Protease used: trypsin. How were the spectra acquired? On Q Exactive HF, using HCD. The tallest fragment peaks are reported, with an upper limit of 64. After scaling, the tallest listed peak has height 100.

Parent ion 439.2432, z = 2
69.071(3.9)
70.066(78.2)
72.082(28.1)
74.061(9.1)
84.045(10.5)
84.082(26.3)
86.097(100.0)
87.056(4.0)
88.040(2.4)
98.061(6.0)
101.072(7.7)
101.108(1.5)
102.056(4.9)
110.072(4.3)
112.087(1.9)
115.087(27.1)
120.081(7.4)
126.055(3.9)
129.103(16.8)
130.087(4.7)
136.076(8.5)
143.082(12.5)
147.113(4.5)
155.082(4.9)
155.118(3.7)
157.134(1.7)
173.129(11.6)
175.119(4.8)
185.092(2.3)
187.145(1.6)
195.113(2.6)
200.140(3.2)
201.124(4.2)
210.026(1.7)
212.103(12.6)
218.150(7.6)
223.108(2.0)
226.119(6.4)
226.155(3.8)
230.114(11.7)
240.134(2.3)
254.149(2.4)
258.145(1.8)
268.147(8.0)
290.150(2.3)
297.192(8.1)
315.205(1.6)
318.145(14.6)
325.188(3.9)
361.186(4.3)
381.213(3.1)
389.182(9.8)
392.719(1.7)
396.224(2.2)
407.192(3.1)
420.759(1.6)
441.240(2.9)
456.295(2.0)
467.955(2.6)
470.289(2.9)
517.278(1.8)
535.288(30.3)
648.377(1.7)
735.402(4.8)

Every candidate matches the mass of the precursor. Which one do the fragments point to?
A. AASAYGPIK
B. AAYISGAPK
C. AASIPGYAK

Candidate C. Compare the matched b and y ions: 5 for A, 4 for B and 9 for C.

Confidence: 99%
Assigned peaks:
ion	m/z
y1 +K	147.11
y2 +A	218.15
y3 +Y	381.21
y5 +PG	535.29
y5 2+	268.15
y6 +I	648.38
y7 +S	735.40
b2 +AA	143.08
b3 +S	230.11
y1-H2O	129.10
y1-NH3	130.09
y2-H2O	200.14
y2-NH3	201.12
b3-H2O	212.10
b4-H2O	325.19
a2	115.09
int. PG	155.08
int. PGY	318.15
int. PGYA	389.18
P immonium	70.07
K-NH3 immonium	84.08
L/I immonium	86.10
K immonium	101.11
Y immonium	136.08